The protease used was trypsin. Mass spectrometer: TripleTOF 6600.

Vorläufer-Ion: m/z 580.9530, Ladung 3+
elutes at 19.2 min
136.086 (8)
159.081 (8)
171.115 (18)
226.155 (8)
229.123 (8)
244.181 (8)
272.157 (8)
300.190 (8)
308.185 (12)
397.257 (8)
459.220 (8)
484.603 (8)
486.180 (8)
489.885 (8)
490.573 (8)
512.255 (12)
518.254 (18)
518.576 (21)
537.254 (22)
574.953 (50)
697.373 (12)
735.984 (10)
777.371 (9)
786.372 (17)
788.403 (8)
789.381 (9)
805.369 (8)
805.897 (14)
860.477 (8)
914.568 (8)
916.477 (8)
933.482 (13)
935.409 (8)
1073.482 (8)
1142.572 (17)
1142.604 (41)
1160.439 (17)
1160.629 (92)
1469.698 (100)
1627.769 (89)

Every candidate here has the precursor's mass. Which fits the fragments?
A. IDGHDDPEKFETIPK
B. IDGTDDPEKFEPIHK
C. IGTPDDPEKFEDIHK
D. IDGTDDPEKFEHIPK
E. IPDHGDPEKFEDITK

C fits best.

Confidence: confident
What each peak is:
m/z 159.081: internal-GT
m/z 171.115: b_2
m/z 229.123: internal-DI
m/z 272.157: b_3
m/z 397.257: y_3
m/z 490.573: y_12^3
m/z 574.953: prec-18^3
m/z 777.371: y_13-17^2
m/z 788.403: y_6
m/z 789.381: b_14-17^2
m/z 805.369: y_14-18^2
m/z 805.897: y_14-17^2
m/z 916.477: y_7
m/z 1142.572: y_9
m/z 1469.698: y_12
m/z 1627.769: y_14